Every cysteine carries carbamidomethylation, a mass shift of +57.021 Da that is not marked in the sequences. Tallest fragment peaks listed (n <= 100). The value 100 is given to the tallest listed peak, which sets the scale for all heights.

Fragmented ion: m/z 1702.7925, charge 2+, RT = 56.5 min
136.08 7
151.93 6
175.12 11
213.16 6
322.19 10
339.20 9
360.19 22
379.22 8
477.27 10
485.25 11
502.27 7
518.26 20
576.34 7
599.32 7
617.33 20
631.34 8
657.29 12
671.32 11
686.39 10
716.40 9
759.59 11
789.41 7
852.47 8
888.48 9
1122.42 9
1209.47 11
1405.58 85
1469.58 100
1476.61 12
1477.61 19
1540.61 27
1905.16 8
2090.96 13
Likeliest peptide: YTIVVSATASDAAPLQYLAPYSGCSM(+15.99)GEYFR, fairly high
PTMs: oxidation on M26
Bonds covered: 10 of 30
Neutral mass: 3403.570 Da
Order taken from the database: Y1-V4, S6-L18, P20-Y21, G23-M26, G27-E28
Assignments: 175.12 = y1 +R, 322.19 = y2 +F, 485.25 = y3 +Y, 671.32 = y5 +GE, 1122.42 = y9, 1209.47 = y10 +S, 1469.58 = y12 +PY, 1540.61 = y13 +A, 477.27 = b4, 576.34 = b5 +V, 1405.58 = y12-CH4SO, 1476.61 = y13-CH4SO, 2090.96 = y18-CH4SO, 360.19 = b3-H2O, 716.40 = b7-H2O, 888.48 = b9-H2O, 213.16 = internal IV, 339.20 = internal PLQ, 502.27 = internal PLQY, 686.39 = internal PLQYLA, 136.08 = Imm-Y, 1477.61 = y13-CH4SO+i

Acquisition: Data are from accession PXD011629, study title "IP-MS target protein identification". Conditions of this sample: material: SDS-PAGE gel band of immunoprecipitate; treatment: immunoprecipitation with monoclonal antibody; extract: antibody pull-down, in-gel digest. Protease: trypsin. Fragmented using HCD.